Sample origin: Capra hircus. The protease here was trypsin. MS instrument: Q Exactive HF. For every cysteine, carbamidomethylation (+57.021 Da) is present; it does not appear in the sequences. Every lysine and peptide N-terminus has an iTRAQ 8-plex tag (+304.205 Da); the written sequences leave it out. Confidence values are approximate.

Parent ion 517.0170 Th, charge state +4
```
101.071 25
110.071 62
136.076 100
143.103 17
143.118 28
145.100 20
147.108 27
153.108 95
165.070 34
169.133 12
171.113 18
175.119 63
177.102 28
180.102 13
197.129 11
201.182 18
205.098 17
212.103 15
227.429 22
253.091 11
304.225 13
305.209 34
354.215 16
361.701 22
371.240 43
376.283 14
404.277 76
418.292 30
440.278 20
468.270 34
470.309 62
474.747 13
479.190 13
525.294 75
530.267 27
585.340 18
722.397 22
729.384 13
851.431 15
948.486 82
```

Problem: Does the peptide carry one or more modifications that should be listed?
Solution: Yes. Mods: oxidation on M6.

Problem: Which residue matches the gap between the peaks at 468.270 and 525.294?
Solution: The two peaks differ by 57.024; this matches glycine (G), residue mass 57.021.

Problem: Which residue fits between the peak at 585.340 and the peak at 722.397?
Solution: For a gap of 137.057, the match is histidine (H), with residue mass 137.059.

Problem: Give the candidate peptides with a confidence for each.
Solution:
1. YGFGLM(+15.99)QPEHDVPVR: very high, 99%

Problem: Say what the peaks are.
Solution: 101.071 immonium Q, 110.071 immonium H, 136.076 immonium Y, 143.118 internal-GL-CO, 169.133 internal-VP-CO, 171.113 internal-GL, 175.119 y1, 177.102 internal-GF-CO, 197.129 internal-VP, 205.098 internal-GF, 253.091 internal-HD, 305.209 cleaved tag, 354.215 y3-NH3, 361.701 y6^2, 371.240 y3, 440.278 a1, 468.270 b1, 470.309 y4, 474.747 y8^2, 479.190 internal-PEHD, 525.294 b2, 530.267 y9-NH3^2, 585.340 y5, 722.397 y6, 729.384 b4, 851.431 y7, 948.486 y8

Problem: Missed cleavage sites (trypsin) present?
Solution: The peptide contains none.

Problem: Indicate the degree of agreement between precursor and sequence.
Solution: m/z calculated: 517.0174. Resulting error: -0.8 ppm.